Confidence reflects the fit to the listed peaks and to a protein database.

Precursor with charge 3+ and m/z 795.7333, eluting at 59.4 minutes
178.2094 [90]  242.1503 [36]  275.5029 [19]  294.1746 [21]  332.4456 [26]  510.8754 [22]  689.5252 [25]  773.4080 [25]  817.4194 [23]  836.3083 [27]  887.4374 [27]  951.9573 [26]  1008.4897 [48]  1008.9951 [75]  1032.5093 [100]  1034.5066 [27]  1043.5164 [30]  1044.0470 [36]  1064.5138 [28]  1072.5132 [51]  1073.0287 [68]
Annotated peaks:
| m/z | ion |
|---|---|
| 773.4080 | y7 |
| 887.4374 | y14^2+ |
| 951.9573 | y15^2+ +E |
| 1008.4897 | y16^2+ +I |
| 1072.5132 | y17^2+ +Q |
| 242.1503 | b2 +IQ |
| 1008.9951 | y16^2+ isotope |
Likeliest peptide: IQQIEK[GG]DRGEWDSLTPEAR (strong)
PTMs: a diglycine remnant of ubiquitin on K6 | Molecular formula: C101H161N31O36 | Precursor mass error: +2.5 ppm | Backbone bonds with an ion: 5 of 18 | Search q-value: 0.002 | Protein match: Ubiquitin conjugation factor E4 A (UBE4A, Q14139) | Location: 811-829 | Organism: Homo sapiens | Observed mass: 2384.178 Da | Residues whose order the peaks leave open: I1-Q2, K6-D12, S13-R19

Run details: The sample under study is from Homo sapiens. Conditions of this sample: strain: HEK293T; material: cells; genotype: mysterin ATPase mutant (K2426A/K2775A) overexpression; extract: K-ε-GG ubiquitin remnant peptide enrichment. The peptides result from digestion with trypsin. Data were collected with HCD fragmentation on Orbitrap Fusion Lumos.